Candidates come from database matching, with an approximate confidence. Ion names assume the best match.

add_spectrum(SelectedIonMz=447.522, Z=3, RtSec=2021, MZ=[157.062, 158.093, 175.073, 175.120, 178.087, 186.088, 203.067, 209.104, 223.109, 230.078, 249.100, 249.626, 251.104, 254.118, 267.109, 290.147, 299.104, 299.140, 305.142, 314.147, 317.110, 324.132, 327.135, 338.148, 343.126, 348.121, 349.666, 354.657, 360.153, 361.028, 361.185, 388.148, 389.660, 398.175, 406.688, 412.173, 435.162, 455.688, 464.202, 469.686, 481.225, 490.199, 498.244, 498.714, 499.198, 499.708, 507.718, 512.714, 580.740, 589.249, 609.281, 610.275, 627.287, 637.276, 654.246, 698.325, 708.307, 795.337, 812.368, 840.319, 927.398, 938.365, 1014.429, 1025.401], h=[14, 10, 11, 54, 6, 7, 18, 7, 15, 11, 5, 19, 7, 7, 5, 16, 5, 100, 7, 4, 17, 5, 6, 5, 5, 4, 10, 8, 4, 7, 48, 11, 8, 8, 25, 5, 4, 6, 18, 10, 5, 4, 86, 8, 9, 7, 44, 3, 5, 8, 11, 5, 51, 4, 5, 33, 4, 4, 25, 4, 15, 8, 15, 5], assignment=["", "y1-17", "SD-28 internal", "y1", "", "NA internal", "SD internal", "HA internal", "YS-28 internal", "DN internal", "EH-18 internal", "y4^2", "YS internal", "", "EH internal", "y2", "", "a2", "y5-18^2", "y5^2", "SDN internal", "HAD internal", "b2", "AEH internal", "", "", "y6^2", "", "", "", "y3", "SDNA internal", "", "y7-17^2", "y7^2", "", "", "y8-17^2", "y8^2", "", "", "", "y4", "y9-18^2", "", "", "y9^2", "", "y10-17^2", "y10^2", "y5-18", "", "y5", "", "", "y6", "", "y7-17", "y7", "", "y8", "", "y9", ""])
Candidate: YYSDNAEHADR - 99%
Chemical formula: C56H77N17O22
Calculated mass: 1339.5429 Da
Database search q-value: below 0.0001
Source protein: Uncharacterized protein (SPO0915, Q5LUY7)
Location: 70-80

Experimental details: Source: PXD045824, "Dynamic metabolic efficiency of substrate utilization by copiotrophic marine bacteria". The study's record names Alteromonas macleodii and Ruegeria pomeroyi DSS-3. Experimental condition: strain: DSS-3; material: cells; medium: acetate. Cleavage enzyme: trypsin. Instrument = Orbitrap Fusion.